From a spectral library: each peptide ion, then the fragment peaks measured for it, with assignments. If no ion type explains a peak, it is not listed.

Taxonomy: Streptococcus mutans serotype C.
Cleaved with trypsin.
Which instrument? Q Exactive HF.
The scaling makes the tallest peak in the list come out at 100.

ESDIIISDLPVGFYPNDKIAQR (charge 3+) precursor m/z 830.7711
175.12 [31%] = y1
197.13 [15%] = int. PV
199.18 [28%] = int. II-CO
201.12 [12%] = int. IS
227.17 [42%] = int. II
254.15 [14%] = int. PVG
314.10 [31%] = b3-H2O
316.15 [32%] = int. SDI
332.11 [72%] = b3
374.22 [15%] = y3
417.20 [17%] = a4
427.18 [27%] = b4-H2O
429.23 [18%] = int. SDII
445.19 [31%] = b4
558.28 [12%] = b5
615.40 [12%] = y5
752.90 [65%] = y13(2+)
941.51 [100%] = y8
1104.57 [49%] = y9
1251.64 [14%] = y10
1308.67 [71%] = y11
1504.79 [79%] = y13
Certainty: 99%

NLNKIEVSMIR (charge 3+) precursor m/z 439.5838
175.12 [27%] = y1
200.14 [76%] = a2
419.24 [26%] = y3
506.27 [100%] = y4
605.34 [56%] = y5
734.39 [65%] = y6
847.46 [31%] = y7
Certainty: 99%

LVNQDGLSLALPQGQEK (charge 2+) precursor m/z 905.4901
185.16 [13%] = a2
186.09 [8%] = int. QG
213.16 [9%] = b2
226.12 [3%] = int. PQ
243.11 [10%] = int. NQ
327.20 [7%] = b3
358.13 [7%] = int. NQD
411.20 [6%] = int. PQGQ
415.16 [5%] = int. NQDG
461.23 [14%] = y4
540.24 [5%] = int. PQGQE
589.29 [2%] = y5
668.34 [6%] = y6-H2O
669.33 [7%] = y6-NH3
686.35 [100%] = y6
782.39 [2%] = y7-NH3
799.43 [22%] = y7
809.42 [2%] = b8-H2O
870.47 [18%] = y8
983.55 [9%] = y9
1070.58 [23%] = y10
1183.67 [2%] = y11
1240.69 [10%] = y12
1355.70 [3%] = y13
Certainty: 99%